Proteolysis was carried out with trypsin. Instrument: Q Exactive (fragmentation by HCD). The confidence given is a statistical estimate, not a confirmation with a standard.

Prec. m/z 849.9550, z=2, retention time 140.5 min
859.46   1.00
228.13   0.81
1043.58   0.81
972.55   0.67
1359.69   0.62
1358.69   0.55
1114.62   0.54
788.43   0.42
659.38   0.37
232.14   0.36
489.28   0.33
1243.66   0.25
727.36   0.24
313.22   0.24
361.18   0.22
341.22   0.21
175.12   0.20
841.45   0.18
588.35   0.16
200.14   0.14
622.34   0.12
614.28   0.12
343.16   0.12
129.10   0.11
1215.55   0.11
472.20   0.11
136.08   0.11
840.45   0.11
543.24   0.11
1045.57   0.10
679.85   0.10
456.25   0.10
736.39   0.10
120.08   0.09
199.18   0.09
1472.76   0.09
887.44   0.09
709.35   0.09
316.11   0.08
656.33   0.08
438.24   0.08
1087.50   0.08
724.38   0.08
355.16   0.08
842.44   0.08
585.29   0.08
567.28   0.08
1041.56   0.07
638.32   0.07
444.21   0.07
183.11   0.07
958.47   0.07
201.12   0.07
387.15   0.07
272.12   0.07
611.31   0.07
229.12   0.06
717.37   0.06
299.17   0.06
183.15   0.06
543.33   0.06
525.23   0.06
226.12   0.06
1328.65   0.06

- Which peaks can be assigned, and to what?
  175.12 -> y1 | 200.14 -> a3 | 201.12 -> internal ID-CO | 228.13 -> b3 | 229.12 -> internal ID | 232.14 -> y2 | 272.12 -> internal EAA | 313.22 -> a4 | 316.11 -> internal DEA | 341.22 -> b4 | 361.18 -> y3 | 387.15 -> internal DEAA | 438.24 -> b5-H2O | 456.25 -> b5 | 489.28 -> y4 | 567.28 -> b6-H2O | 585.29 -> b6 | 588.35 -> y5 | 622.34 -> y12++ | 638.32 -> b7-H2O | 656.33 -> b7 | 659.38 -> y6 | 679.85 -> y13++ | 709.35 -> b8-H2O | 727.36 -> b8 | 736.39 -> y14++ | 788.43 -> y7 | 840.45 -> b9 | 842.44 -> y8-NH3 | 859.46 -> y8 | 972.55 -> y9 | 1043.58 -> y10 | 1114.62 -> y11 | 1243.66 -> y12 | 1358.69 -> y13 | 1359.69 -> y13 M+1

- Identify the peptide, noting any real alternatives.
  GGLIDEAALAEAVKEGR
Reliability: secure, 99%